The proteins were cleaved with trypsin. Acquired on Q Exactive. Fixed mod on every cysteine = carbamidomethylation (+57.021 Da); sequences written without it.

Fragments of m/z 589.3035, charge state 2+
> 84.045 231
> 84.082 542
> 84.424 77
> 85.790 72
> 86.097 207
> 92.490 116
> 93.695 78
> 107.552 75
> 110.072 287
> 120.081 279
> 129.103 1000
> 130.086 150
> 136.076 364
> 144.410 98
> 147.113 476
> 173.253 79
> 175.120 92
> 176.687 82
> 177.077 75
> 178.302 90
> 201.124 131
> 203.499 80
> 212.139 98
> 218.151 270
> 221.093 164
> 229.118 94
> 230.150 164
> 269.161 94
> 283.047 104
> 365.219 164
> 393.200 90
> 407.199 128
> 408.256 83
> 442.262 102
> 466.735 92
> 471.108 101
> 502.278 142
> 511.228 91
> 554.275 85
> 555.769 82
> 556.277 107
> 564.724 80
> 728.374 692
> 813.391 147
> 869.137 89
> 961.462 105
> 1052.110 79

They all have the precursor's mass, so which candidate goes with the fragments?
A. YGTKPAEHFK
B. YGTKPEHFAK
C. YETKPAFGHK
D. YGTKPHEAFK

Answer: B

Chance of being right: 99%
Fragment assignments:
147.113 y1 +K
218.151 y2 +A
365.219 y3 +F
502.278 y4 +H
728.374 y6 +PE
221.093 b2 +YG
813.391 b7
407.199 b7++
129.103 y1-H2O
130.086 y1-NH3
201.124 y2-NH3
212.139 int(TK-H2O)
230.150 int(TK)
511.228 int(PEHF)
84.045 imm. E-H2O
84.082 imm. K-NH3
110.072 imm. H
120.081 imm. F
136.076 imm. Y